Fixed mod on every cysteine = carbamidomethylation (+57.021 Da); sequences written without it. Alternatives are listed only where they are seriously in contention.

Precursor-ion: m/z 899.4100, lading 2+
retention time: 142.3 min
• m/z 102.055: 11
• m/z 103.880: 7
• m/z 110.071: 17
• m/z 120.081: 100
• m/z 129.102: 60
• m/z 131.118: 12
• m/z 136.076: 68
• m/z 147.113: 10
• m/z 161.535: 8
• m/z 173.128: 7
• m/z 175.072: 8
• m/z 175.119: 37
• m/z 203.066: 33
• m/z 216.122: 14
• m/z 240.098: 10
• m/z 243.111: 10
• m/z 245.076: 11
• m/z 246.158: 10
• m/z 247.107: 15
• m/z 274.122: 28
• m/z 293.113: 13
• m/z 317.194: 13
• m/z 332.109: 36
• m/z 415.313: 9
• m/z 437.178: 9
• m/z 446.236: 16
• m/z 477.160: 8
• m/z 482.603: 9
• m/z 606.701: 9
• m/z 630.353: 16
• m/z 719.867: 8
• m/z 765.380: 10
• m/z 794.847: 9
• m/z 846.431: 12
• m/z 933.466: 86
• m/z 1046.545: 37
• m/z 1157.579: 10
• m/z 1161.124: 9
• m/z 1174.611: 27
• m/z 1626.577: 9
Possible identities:
  SDEYEQLSSEALEAAR (secure, 99%)
Matched intensity: 54%
Cleavages seen: 11 of 15
Observed mass: 1796.805 Da
Residues whose order the peaks leave open: S1-D2, Y4-E5, S9-E10, A11-L12
Peak identities:
* 175.119 = y1
* 246.158 = y2
* 317.194 = y3
* 446.236 = y4
* 630.353 = y6
* 846.431 = y8
* 933.466 = y9
* 1046.545 = y10
* 1174.611 = y11
* 203.066 = b2
* 332.109 = b3
* 1157.579 = y11-NH3
* 477.160 = b4-H2O
* 175.072 = a2
* 245.076 = DE internal
* 293.113 = EY internal
* 102.055 = E immonium
* 136.076 = Y immonium

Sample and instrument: The analysed material came from Homo sapiens. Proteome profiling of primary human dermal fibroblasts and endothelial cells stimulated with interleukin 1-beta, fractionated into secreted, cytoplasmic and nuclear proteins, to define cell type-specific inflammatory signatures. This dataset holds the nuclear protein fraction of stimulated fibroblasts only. Recorded for this sample: material: fibroblast cells; treatment: interleukin 1-beta; extract: nuclear protein fraction; method: data-dependent LC-MS/MS, Q Exactive, label-free. Fragmentation method: HCD.